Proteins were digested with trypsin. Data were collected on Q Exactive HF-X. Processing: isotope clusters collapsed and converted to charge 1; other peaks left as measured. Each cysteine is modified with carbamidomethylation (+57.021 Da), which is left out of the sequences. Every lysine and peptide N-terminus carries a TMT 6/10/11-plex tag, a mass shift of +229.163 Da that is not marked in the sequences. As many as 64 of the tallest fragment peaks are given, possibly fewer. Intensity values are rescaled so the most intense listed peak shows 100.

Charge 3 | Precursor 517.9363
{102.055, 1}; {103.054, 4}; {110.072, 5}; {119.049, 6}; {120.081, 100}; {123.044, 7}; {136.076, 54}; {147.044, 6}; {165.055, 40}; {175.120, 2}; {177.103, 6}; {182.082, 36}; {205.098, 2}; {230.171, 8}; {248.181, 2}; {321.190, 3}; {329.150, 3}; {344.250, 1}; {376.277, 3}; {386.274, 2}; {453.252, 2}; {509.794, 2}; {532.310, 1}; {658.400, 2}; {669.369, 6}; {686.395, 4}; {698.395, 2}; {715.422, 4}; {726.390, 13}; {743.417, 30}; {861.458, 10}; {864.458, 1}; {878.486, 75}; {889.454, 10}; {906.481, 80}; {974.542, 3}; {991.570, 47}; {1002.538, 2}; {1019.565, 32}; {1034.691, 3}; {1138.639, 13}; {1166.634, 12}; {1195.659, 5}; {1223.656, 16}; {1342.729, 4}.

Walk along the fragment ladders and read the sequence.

Precursor (3+) at m/z 517.9363: neutral mass 1550.787 Da.

b-ion ladder, read starting at the N-terminus, from a single proton (1.007):
b1 386.274: +385.267 = R with the terminal +229.16
b3 686.395: +300.121 = tentatively H + Y, or N + W, order unknown
b4 743.417: +57.022 = G
b5 906.481: +163.064 = Y
b6 1019.565: +113.084 = L/I
b7 1166.634: +147.069 = F
b8 1223.656: +57.022 = G
Step from the last b ion to MH+ less water: 310.13 = tentatively F + Y, order unknown

From these steps alone: R[300.121]GYLFG[310.13]. Each L may be isoleucine.

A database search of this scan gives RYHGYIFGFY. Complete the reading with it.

The gap of 300.121 is YH, calculated 300.122.
The gap of 310.13 is FY, calculated 310.132.
The peptide's calculated mass is 1550.787 Da.

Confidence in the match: 0.99
Assigned peaks: 120.081 imm F | 906.481 b5+ | 878.486 a5+ | 136.076 imm Y | 991.570 a6+ | 182.082 y1+ | 1019.565 b6+ | 743.417 b4+ | 1223.656 b8+ | 726.390 b4-NH3+ | 1138.639 a7+ | 1166.634 b7+ | 889.454 b5-NH3+ | 230.171 intact tag | 669.369 b3-NH3+ | 177.103 internal FG-CO | 110.072 imm H | 1195.659 a8+ | 686.395 b3+ | 715.422 a4+ | 329.150 y2+ | 658.400 a3+ | 205.098 internal FG | 1002.538 b6-NH3+ | 386.274 b1+ | 532.310 b2-NH3+